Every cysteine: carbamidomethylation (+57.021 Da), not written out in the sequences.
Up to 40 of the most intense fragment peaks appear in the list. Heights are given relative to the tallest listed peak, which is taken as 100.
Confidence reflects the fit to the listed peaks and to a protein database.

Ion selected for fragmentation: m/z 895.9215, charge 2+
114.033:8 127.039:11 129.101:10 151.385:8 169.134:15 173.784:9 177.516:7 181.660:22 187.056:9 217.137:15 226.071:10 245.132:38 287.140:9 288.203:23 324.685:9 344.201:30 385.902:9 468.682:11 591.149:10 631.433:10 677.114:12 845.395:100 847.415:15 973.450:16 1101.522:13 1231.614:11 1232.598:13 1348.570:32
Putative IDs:
1. LMVVSCQQPGQCDIR, 99%
Molecular formula: C72H123N23O24S3; Theoretical neutral mass: 1789.8273 Da; Precursor error: +0.6 ppm; Share of listed intensity explained: 55%; Protein's organism: Mycobacterium tuberculosis
Interpreted peaks: 217.14 a2, 245.13 b2, 288.20 y2, 344.20 b3, 845.40 y7, 973.45 y8, 1101.52 y9, 1348.57 y11

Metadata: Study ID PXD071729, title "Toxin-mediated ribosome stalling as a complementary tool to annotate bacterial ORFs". Sample from Mycobacterium tuberculosis H37Rv. The sample was digested using trypsin. The instrument was Orbitrap Eclipse.